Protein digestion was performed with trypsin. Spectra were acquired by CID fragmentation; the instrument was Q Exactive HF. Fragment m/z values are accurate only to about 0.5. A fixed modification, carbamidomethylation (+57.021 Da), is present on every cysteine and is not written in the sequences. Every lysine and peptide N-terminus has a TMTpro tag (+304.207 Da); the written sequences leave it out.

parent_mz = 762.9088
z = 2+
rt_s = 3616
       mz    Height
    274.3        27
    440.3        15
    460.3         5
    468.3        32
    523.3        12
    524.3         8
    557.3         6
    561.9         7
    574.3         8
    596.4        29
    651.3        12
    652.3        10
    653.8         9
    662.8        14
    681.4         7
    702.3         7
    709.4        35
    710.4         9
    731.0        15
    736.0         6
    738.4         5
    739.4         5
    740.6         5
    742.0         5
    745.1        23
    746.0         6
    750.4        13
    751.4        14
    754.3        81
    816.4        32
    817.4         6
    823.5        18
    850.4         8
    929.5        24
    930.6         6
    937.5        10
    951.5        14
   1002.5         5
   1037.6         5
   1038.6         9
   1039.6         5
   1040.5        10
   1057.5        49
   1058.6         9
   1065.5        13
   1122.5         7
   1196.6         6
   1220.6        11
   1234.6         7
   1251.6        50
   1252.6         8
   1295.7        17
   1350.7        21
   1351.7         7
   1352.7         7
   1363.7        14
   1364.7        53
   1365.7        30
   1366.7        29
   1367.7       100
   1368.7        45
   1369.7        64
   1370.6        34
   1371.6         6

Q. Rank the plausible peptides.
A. YQINQNGEVR (confident)

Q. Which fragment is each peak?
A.
y2: 274.3
a1: 440.3
y4: 460.3
b1: 468.3
y5-NH3: 557.3
y5: 574.3
b2: 596.4
a3: 681.4
y6: 702.3
b3: 709.4
b3 iso1: 710.4
parent-H2O²⁺: 754.3
y7: 816.4
y7 iso1: 817.4
b4: 823.5
y8: 929.5
y8 iso1: 930.6
b5: 951.5
a6: 1037.6
y9-NH3: 1040.5
y9: 1057.5
y9 iso1: 1058.6
b6: 1065.5
b7: 1122.5
b8-NH3: 1234.6
b8: 1251.6
b8 iso1: 1252.6
b9: 1350.7
b9 iso1: 1351.7

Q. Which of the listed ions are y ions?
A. y2, y4, y5, y6, y7, y8 and y9.